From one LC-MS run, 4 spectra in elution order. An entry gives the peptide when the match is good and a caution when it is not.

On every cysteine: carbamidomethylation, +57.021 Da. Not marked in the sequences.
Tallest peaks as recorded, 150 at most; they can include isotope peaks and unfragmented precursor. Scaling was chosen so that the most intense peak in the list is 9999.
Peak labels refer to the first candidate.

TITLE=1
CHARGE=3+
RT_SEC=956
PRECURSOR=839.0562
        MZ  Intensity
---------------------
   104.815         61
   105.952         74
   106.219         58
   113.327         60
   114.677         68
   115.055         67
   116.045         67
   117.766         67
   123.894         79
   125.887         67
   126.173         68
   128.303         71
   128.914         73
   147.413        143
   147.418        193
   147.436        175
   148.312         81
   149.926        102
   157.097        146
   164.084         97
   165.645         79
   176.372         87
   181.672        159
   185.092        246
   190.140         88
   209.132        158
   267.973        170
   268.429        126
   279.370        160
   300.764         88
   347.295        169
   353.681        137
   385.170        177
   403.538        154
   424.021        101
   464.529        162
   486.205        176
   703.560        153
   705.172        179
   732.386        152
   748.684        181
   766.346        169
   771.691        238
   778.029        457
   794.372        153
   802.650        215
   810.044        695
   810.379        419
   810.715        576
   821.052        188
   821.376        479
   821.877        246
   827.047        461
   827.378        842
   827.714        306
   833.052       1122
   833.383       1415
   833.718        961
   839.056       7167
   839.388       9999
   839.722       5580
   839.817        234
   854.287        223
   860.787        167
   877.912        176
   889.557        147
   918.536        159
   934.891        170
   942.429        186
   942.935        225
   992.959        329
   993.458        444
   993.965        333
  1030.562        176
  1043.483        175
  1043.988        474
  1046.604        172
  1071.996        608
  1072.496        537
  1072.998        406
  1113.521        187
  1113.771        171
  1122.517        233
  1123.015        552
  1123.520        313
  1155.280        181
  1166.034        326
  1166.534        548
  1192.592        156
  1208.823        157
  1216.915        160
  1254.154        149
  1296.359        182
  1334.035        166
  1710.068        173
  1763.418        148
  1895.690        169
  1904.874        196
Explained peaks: y(7) (732.39), y(16)²⁺ (821.38), y(17)²⁺ (877.91), y(18)²⁺ (942.43), y(19)²⁺ (992.96), y(20)²⁺ (1043.48), y(21)²⁺ (1072.00), y(22)²⁺ (1122.52), y(22)³⁺ (748.68), y(23)²⁺ (1166.03), y(24)³⁺ (810.04), b(2) (185.09), y(22)-H2O²⁺ (1113.52), a(2) (157.10), parent-H2O³⁺ (833.05), parent³⁺ (839.06), y(24)³⁺ M+1 (810.38), y(24)³⁺ M+2 (810.72), y(16)²⁺ M+1 (821.88), parent-H2O³⁺ M+1 (833.38), parent-H2O³⁺ M+2 (833.72), parent³⁺ M+1 (839.39), parent³⁺ M+2 (839.72), y(18)²⁺ M+1 (942.94), y(19)²⁺ M+1 (993.46), y(19)²⁺ M+2 (993.97), y(21)²⁺ M+1 (1072.50), y(21)²⁺ M+2 (1073.00), y(22)²⁺ M+1 (1123.02), y(22)²⁺ M+2 (1123.52), y(23)²⁺ M+1 (1166.53)
Top hit: SPSTGTTEISSHESSHGTPSQTTAK (confidence 0.90)

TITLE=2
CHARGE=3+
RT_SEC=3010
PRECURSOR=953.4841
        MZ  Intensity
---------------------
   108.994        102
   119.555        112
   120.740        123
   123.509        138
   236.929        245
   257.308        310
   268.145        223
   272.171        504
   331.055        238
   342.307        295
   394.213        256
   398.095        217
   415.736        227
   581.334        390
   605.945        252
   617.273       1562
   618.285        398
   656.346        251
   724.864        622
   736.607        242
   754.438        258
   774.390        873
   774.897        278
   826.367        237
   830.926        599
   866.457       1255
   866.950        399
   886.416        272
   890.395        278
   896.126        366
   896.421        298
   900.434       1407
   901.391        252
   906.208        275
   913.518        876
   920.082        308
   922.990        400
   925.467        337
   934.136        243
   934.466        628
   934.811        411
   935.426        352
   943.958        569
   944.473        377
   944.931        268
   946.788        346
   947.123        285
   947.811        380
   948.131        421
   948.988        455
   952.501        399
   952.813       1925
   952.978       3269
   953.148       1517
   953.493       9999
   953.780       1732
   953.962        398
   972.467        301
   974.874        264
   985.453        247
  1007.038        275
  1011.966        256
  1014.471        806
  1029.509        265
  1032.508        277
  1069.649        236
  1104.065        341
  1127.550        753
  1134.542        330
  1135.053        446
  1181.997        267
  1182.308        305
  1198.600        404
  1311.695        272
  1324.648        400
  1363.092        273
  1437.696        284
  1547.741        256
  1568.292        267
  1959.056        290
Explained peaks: y(5) (617.27), y(8) (900.43), y(9) (1014.47), y(10) (1127.55), y(11) (1198.60), y(12) (1311.70), y(12)²⁺ (656.35), b(15) (1547.74), b(19) (1959.06), b(9)-H2O (925.47), parent-NH3³⁺ (947.81), parent³⁺ (953.49)
Top hit: SSLVTLNNNGYDGIVIAINPSVPEDEK (confidence 0.60) or something else (confidence 0.40)

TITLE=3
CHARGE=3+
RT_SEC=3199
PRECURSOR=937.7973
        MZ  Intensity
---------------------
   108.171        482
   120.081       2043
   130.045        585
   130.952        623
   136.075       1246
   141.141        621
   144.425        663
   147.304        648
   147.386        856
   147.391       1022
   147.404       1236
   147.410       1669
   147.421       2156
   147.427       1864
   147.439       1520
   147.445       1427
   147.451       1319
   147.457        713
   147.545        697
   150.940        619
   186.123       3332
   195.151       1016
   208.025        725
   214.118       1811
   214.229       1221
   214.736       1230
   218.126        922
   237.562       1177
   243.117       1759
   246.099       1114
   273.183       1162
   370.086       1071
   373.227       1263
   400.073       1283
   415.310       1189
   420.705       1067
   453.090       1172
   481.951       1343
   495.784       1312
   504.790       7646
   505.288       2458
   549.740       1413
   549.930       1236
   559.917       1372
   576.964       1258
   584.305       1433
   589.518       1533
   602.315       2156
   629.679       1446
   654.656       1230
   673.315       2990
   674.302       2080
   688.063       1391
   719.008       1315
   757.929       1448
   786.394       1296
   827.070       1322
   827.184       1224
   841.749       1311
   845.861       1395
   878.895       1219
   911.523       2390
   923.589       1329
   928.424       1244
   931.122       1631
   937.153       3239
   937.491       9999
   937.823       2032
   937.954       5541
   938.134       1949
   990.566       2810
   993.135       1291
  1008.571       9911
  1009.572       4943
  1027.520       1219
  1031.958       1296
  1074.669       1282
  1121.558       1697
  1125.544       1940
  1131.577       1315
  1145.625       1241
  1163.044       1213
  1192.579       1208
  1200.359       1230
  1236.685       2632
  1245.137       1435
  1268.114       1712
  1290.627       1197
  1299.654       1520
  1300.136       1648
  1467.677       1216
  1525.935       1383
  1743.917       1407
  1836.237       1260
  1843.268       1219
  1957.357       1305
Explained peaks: y(5) (602.32), y(8) (911.52), y(9) (1008.57), y(9)²⁺ (504.79), y(11) (1236.69), y(24)²⁺ (1299.65), b(2) (214.12), y(5)-H2O (584.31), y(9)-H2O (990.57), y(9)-H2O²⁺ (495.78), y(24)-H2O²⁺ (1290.63), a(2) (186.12), imm F (120.08), imm Y (136.08), y(9)²⁺ M+1 (505.29), y(9) M+1 (1009.57)
Top hit: NVYGGTDSDTFSFAIDLPPVIPTEQK (confidence 0.60) or something else (confidence 0.40)

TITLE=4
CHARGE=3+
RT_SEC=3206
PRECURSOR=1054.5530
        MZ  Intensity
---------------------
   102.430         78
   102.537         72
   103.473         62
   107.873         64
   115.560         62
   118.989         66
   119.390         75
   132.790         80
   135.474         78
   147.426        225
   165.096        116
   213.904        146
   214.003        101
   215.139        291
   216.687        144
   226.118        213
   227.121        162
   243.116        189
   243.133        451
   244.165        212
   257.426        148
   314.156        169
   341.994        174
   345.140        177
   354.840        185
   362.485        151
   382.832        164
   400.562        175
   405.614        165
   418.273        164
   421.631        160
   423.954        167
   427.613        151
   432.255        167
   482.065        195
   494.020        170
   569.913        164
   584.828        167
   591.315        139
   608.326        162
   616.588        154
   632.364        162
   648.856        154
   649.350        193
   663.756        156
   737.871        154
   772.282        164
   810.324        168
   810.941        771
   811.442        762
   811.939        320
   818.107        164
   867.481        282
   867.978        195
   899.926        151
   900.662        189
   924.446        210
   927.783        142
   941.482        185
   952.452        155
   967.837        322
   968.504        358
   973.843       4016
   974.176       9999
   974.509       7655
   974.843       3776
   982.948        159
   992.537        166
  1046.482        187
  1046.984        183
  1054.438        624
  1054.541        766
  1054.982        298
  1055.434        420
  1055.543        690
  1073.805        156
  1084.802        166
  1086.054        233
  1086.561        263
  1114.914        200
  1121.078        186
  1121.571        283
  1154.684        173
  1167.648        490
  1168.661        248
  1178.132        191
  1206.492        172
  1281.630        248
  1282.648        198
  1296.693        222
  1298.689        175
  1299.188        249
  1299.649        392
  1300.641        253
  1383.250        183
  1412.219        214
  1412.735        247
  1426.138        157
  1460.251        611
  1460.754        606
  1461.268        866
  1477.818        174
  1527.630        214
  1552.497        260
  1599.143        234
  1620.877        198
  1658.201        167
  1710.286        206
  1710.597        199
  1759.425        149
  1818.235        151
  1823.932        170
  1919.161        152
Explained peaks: y(2) (244.17), y(10) (1167.65), y(11) (1296.69), y(11)²⁺ (648.86), y(14) (1620.88), y(14)²⁺ (810.94), y(15)²⁺ (867.48), y(20)²⁺ (1121.08), y(23)²⁺ (1298.69), y(26)²⁺ (1460.25), y(26)³⁺ (973.84), b(2) (243.13), b(9) (992.54), a(2) (215.14), y(14)²⁺ M+1 (811.44), y(14)²⁺ M+2 (811.94), y(15)²⁺ M+1 (867.98), y(26)³⁺ M+1 (974.18), y(26)³⁺ M+2 (974.51), y(26)³⁺ M+3 (974.84), y(20)²⁺ M+1 (1121.57), y(10) M+1 (1168.66), y(23)²⁺ M+1 (1299.19), y(26)²⁺ M+1 (1460.75), y(26)²⁺ M+2 (1461.27)
Top hit: IEPPEELLASDFSLPQVEPVDLSFHKPK (confidence 0.90)

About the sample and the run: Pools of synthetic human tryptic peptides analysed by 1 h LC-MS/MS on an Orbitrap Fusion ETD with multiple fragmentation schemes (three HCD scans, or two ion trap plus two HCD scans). Conditions of this sample: run type: standard. Fragmentation was done with HCD. No biological sample was used; the peptides were synthesised.